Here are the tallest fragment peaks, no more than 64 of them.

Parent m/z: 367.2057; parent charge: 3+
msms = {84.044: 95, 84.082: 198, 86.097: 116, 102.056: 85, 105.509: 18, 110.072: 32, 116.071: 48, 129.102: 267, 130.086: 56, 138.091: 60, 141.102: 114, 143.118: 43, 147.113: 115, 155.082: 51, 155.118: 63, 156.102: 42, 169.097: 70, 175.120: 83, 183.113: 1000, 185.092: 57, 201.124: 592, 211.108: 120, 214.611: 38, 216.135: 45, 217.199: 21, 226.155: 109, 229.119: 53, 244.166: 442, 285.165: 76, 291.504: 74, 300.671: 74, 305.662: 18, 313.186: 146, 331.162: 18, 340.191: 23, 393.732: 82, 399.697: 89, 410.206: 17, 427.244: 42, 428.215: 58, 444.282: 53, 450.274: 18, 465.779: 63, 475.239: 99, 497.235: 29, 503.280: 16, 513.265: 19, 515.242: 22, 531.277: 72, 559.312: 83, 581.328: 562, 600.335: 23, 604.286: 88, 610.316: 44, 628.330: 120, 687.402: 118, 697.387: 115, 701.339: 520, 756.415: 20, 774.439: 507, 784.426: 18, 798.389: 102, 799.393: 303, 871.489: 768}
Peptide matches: {"EVPSKDSLPK": "99%"}
PTMs: none | Molecular formula: C48H82N12O17 | Monoisotopic mass: 1098.5921 Da | Mass error: +2.9 ppm | Bonds covered: 7 of 9 | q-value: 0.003
Marked peaks: y8 = 871.489 | a2 = 201.124 | y7 = 774.439 | y2 = 244.166 | y1-H2O = 129.102 | imm K-NH3 = 84.082 | int(PSK) = 313.186 | b2-H2O = 211.108 | int(PSKDSL) = 628.330 | y6 = 687.402 | imm L/I = 86.097 | y1 = 147.113 | y2-H2O = 226.155 | imm E-H2O = 84.044 | a1 = 102.056 | y5 = 559.312 | int(PSKD) = 428.215 | y1-NH3 = 130.086 | y4 = 444.282 | b2 = 229.119 | y8-H2O++ = 427.244 | int(SKD) = 331.162
Apparently also in the isolation window: EVAPPEYHR (3+, m/z 366.52): y1 = 175.120 | y3 = 475.239 | y4 = 604.286 | y5 = 701.339 | y6 = 798.389

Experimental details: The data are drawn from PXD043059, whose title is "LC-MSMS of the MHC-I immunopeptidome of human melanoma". Taxonomy: Homo sapiens. Recorded for this sample: extract: MHC class I immunoprecipitated peptides. Enzyme field: none; sample not digested. Run on orbitrap.